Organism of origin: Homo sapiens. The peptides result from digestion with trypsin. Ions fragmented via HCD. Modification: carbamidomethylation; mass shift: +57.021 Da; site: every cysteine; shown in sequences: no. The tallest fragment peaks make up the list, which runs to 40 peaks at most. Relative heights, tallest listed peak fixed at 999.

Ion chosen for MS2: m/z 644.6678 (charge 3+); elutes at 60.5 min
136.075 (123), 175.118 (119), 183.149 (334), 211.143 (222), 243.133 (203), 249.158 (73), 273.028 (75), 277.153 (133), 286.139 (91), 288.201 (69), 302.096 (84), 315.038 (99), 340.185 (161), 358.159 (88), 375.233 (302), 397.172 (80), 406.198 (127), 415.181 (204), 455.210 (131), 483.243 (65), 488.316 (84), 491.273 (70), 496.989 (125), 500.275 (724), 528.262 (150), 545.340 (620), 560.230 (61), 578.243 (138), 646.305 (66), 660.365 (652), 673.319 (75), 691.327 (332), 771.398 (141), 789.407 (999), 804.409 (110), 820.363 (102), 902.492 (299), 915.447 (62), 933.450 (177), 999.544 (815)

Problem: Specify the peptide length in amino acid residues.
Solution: Residues: 17.

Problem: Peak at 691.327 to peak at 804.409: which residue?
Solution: Measured gap 113.082 versus residue mass 113.084: a match to leucine or isoleucine (L/I).

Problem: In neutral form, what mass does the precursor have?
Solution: The calculation (m/z − 1.00728) × 3 returns 1930.982 Da.

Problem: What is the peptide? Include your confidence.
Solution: IGDELYLEPLEDGLSLR
How sure: 99%
Not ruled out: -

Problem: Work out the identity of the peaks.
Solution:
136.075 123 immonium Y
175.118 119 y1
183.149 334 int PL-CO
211.143 222 int PL
243.133 203 int EL
249.158 73 int LY-CO
273.028 75 unassigned
277.153 133 int LY
286.139 91 b3
288.201 69 y2
302.096 84 int GDE
315.038 99 unassigned
340.185 161 int LEP
358.159 88 int DEL
375.233 302 y3
397.172 80 b4-H2O
406.198 127 int ELY
415.181 204 b4
455.210 131 int PLED
483.243 65 unassigned
488.316 84 y4
491.273 70 y9-H2O²⁺
496.989 125 unassigned
500.275 724 y9²⁺
528.262 150 b5
545.340 620 y5
560.230 61 unassigned
578.243 138 unassigned
646.305 66 unassigned
660.365 652 y6
673.319 75 b6-H2O
691.327 332 b6
771.398 141 y7-H2O
789.407 999 y7
804.409 110 b7
820.363 102 unassigned
902.492 299 y8
915.447 62 b8-H2O
933.450 177 b8
999.544 815 y9

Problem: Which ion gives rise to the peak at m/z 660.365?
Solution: The ion observed at m/z 660.365 is y6. It represents the last 6 residues (DGLSLR), charge 1+.

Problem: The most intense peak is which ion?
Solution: For m/z 789.407, the assignment is y7: the last 7 residues (EDGLSLR), charge 1+.